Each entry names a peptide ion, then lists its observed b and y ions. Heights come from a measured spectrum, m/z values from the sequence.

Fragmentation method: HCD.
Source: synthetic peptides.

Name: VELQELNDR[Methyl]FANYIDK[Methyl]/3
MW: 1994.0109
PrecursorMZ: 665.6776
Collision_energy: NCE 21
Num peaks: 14
229.118 30 b2
342.202 6 b3
470.261 3 b4
556.291 1 b9^2+
585.301 1 y9^2+
599.304 2 b5
642.323 6 y10^2+
666.346 100 y5
698.865 9 y11^2+
763.386 19 y12^2+
827.415 26 y13^2+
883.957 60 y14^2+
884.451 50 y7
948.479 9 y15^2+

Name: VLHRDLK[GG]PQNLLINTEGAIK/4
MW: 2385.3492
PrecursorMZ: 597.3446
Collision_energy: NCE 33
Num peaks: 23
147.113 44 y1
213.160 31 b2
260.197 13 y2
311.177 8 b5^2+
331.234 6 y3
350.219 8 b3
388.255 27 y4
401.232 6 b9^3+
439.246 8 b10^3+
476.941 11 b11^3+
488.788 7 b7^2+
517.298 25 y5
601.344 23 b9^2+
618.346 44 y6
658.365 40 b10^2+
705.901 8 y13^2+
714.907 67 b11^2+
732.389 100 y7
734.431 16 b6
771.449 42 b12^2+
845.473 78 y8
958.557 28 y9
976.569 34 b7

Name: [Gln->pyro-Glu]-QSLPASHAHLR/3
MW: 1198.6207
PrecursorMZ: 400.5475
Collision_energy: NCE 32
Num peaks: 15
175.119 15 y1
199.071 4 b2
213.135 5 y3^2+
248.653 5 y4^2+
288.203 12 y2
317.183 39 y5^2+
360.699 50 y6^2+
396.217 71 y7^2+
425.262 28 y3
444.744 100 y8^2+
496.299 50 y4
501.286 1 y9^2+
633.358 17 y5
720.390 30 y6
791.427 20 y7

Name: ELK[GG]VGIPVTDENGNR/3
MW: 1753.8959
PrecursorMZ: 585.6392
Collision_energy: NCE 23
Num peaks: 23
243.134 2 b2
346.183 2 y3
352.652 1 y6^2+
377.727 1 b6^2+
403.175 9 y7^2+
426.253 6 b7^2+
460.226 7 y4
475.787 3 b8^2+
485.272 3 b3
501.236 100 y9^2+
526.311 1 b9^2+
557.778 2 y10^2+
584.340 2 b4
589.269 6 y5
635.823 2 y12^2+
641.362 1 b5
704.296 15 y6
754.446 19 b6
756.892 9 y13^2+
805.344 43 y7
904.412 6 y8
950.567 4 b8
1001.465 15 y9

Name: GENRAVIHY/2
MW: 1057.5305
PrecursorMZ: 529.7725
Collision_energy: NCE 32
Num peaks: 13
182.081 3 y1
187.071 1 b2
314.164 2 b6^2+
319.140 38 y2
432.224 4 y3
436.741 10 y7^2+
439.236 29 b8^2+
457.215 3 b4
528.253 4 b5
602.330 2 y5
627.321 28 b6
740.405 100 b7
877.464 5 b8

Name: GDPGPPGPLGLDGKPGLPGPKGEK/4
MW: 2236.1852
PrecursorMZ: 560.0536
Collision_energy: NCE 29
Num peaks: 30
147.113 5 y1
173.056 8 b2
270.108 5 b3
327.130 18 b4
333.177 2 y3
356.703 20 y7^2+
388.896 12 y12^3+
424.183 5 b5
427.238 2 y13^3+
464.933 5 y14^3+
483.940 12 y15^3+
490.282 58 y10^2+
553.986 10 y17^3+
554.330 15 y11^2+
572.993 10 y18^3+
582.840 18 y12^2+
605.344 67 y19^3+
615.346 2 y6
637.695 100 y20^3+
640.354 35 y13^2+
656.702 32 y21^3+
689.053 15 y22^3+
696.896 10 y14^2+
712.399 30 y7
725.407 45 y15^2+
781.949 12 y16^2+
830.475 5 y17^2+
858.986 10 y18^2+
907.512 32 y19^2+
979.557 20 y10